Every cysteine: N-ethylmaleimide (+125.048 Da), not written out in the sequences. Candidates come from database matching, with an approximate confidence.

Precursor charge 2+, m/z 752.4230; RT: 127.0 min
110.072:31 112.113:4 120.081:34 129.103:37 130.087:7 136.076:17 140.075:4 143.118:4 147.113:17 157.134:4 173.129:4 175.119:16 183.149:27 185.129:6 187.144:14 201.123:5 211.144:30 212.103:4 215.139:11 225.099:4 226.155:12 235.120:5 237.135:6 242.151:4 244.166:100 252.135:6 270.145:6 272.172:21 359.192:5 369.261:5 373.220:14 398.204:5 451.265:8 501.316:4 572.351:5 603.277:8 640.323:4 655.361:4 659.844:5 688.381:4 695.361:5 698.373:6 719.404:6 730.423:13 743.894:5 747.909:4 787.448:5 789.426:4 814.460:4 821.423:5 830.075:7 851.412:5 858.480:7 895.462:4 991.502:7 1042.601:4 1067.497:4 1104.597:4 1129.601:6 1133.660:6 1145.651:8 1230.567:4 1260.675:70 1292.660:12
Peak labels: y1 147.113, y2 244.166, y3 359.192, b3 369.261, b7 814.460, b10 1145.651, b11 1260.675, y1-H2O 129.103, y1-NH3 130.087, y2-H2O 226.155, imm(F) 120.081, imm(Y) 136.076
Match: RIVPGQYFAIDPK (prob. 0.90)
Formula: C71H110N18O18
Precursor mass error: +4.6 ppm
Intensity explained: 44%
Backbone bonds with an ion: 5 of 12
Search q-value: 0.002
Species: Drosophila melanogaster
Observed mass: 1502.831 Da

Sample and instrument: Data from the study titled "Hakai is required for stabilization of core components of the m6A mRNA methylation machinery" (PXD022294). The sample derives from Drosophila melanogaster. S2R+ cells depleted by dsRNA over 6 days, MG132 for 6 h before RIPA lysis; SILAC heavy/light lysates mixed 1:1, in-gel trypsin digestion, C18 StageTips; LC-MS/MS on Q Exactive Plus, MaxQuant quantification. Recorded for this sample: strain: S2R+; material: cells; genotype: control knockdown (lacZ dsRNA). Proteolytic enzyme: trypsin. Recorded with HCD fragmentation (instrument: Q Exactive Plus).